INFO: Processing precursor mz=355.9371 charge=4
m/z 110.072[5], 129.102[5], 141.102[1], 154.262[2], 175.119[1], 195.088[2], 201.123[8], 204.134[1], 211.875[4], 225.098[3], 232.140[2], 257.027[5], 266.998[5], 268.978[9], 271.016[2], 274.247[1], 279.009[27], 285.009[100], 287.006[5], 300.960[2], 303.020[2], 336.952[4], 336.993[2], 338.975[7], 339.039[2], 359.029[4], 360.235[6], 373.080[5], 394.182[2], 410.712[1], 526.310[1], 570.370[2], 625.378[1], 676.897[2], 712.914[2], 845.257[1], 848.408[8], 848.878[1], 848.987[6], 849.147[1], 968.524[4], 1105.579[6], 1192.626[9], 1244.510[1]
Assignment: DLSHGSAQVKGHGK
Confidence: probable
Molecular formula: C59H97N21O20
Theoretical neutral mass: 1419.7219 Da
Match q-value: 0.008
Organism: Homo sapiens
Stretches of unproven order: D1-L2, G5-Q8, K10-H12, G13-K14
Assignments: [(110.072, "immonium H"), (129.102, "y1-H2O"), (201.123, "a2"), (204.134, "y2"), (526.310, "y5"), (625.378, "y6"), (968.524, "y10"), (1105.579, "y11"), (1192.626, "y12")]

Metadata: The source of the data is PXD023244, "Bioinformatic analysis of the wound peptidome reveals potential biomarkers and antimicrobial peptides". The sample analysed here came from Homo sapiens. Conditions of this sample: material: wound fluid; method: Q Exactive HF-X, label free, data-dependent acquisition. Protease: none.